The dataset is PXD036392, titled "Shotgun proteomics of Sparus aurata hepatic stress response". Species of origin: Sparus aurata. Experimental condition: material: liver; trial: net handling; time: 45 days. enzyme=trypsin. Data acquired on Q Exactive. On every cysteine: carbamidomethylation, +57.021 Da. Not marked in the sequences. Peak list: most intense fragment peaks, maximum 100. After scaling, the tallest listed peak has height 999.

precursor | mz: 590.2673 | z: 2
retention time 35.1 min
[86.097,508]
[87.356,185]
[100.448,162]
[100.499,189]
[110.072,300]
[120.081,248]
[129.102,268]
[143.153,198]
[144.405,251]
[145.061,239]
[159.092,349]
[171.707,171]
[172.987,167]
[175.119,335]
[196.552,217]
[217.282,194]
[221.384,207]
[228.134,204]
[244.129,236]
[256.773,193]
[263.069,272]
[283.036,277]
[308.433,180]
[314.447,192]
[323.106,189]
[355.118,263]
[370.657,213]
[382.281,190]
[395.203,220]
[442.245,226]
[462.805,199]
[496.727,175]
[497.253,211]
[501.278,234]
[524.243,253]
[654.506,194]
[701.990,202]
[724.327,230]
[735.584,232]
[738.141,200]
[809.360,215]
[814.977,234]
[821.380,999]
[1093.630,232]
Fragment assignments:
175.12 → y1 +R
395.20 → y3 +YG
524.24 → y4 +E
724.33 → y6 +AE
821.38 → y7 +P
145.06 → b2 +SG
244.13 → b3 +V
Possible peptides:
- SGVDPAEEYGR	high, 99%
Modified residues: none
Molecular formula: C49H74N14O20
Share of listed intensity explained: 23%
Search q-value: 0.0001
Protein's organism: Sparus aurata
Stretches of unproven order: S1-G2, A6-E7, Y9-G10